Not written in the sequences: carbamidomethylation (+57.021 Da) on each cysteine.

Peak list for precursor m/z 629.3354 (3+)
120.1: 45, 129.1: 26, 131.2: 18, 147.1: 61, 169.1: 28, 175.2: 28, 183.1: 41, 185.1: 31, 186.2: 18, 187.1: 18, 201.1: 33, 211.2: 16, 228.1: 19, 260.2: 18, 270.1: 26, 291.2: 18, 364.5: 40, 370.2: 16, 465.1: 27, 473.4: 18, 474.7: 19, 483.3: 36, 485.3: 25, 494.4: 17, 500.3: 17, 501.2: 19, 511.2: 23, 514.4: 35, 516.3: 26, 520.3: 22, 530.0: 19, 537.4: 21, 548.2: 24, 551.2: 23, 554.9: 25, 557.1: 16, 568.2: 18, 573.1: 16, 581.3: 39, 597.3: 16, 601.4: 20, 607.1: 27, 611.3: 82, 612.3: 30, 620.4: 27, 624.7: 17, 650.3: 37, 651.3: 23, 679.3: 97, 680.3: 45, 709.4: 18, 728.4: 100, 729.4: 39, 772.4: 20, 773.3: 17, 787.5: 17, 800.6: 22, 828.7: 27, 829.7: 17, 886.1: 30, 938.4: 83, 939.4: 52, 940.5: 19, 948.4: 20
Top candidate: HGLWGQPATPLPDVELR (firm)
Monoisotopic mass: 1884.9846 Da
Matched intensity: 33%
Cleavages seen: 8 of 16
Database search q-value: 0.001
Source protein: DNA polymerase subunit gamma-1 (Polg, P54099)
Neutral mass: 1884.984 Da
Order taken from the database: H1-W4, P7-A8, P10-L11, P12-D13, V14-L16
Matched peaks: y1 (175.2), y2-H2O (270.1), b9++ (474.7), b4 (494.4), b10-H2O++ (514.4), y4 (516.3), y9++ (520.3), b5 (551.2), b6 (679.3), b6 isotope (680.3), y6 (728.4), y6 isotope (729.4), y8 (938.4), y8 isotope (939.4), b9 (948.4)

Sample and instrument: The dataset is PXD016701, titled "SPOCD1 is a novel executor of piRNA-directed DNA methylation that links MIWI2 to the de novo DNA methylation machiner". Sample species: Mus musculus. The sample: material: foetal testis; time: embryonic day 16.5; genotype: Spocd1 HA-tagged (Spocd1HA/+); treatment: benzonase; extract: anti-HA immunoprecipitation. Protease: trypsin. Instrument: Orbitrap Fusion Lumos (fragmentation by HCD). Fragment masses are of low resolution, good to about 0.5 m/z.